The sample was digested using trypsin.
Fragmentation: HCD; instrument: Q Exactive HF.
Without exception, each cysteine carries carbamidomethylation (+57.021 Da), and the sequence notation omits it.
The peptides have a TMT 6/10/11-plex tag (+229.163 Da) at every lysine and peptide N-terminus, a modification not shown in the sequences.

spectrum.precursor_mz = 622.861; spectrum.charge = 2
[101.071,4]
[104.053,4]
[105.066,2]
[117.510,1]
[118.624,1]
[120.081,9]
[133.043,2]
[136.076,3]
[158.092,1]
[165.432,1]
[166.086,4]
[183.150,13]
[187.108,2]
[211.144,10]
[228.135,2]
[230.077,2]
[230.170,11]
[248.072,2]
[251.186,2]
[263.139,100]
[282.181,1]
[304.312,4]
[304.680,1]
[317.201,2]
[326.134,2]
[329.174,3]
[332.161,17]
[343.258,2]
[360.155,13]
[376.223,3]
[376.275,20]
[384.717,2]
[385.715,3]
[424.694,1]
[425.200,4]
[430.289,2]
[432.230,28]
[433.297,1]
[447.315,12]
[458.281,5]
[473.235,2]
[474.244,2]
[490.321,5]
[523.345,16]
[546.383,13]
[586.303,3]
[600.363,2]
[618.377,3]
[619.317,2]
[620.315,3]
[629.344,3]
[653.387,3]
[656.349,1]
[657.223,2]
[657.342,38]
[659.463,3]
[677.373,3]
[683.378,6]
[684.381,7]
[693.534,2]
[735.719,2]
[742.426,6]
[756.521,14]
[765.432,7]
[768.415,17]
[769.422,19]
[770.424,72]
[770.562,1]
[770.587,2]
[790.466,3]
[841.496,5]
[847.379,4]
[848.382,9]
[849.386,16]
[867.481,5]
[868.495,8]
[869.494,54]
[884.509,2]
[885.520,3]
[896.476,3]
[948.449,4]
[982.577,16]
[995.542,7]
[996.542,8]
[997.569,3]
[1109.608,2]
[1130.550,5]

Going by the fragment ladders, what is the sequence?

The precursor has m/z 622.861 and charge 2+, which gives a neutral mass of 1243.707 Da.

y fragments, read from the C-terminus, starting with one water and one proton (19.018):
y1 166.086: +147.068 = F
y2 263.139: +97.053 = P
y3 376.223: +113.084 = L/I
From the final y ion to the whole peptide (MH+): 868.49 = a stretch of undetermined residues

b ions, from the N-terminus, starting at a proton (1.007):
b1 317.201: +316.194 = S with the terminal +229.16
b2 432.230: +115.029 = D
b4 586.303: +154.073 = tentatively G + P, order unknown
b5 657.342: +71.039 = A
b6 770.424: +113.082 = L/I
b7 869.494: +99.070 = V
b8 982.577: +113.083 = L/I
The whole peptide (MH+ - H2O) lies 244.13 above the last b ion, matching tentatively F + P, or L/I + M, order unknown

Together the steps give SD<154.073>ALVLPF, with each open stretch written as its mass. L stands for leucine or isoleucine, which have the same mass.

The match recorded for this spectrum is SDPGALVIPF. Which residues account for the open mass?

PG weighs 154.074, for the gap of 154.073.
Calculated mass 1243.702 Da; observed 1243.707 Da.

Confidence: near certain, 99%
Peak assignments: 166.086 (y1), 263.139 (y2), 376.223 (y3), 317.201 (b1), 432.230 (b2), 586.303 (b4), 657.342 (b5), 770.424 (b6), 869.494 (b7), 982.577 (b8), 629.344 (a5), 742.426 (a6), 841.496 (a7), 183.150 (internal IP-CO), 211.144 (internal IP), 120.081 (immonium F), 230.170 (cleaved tag)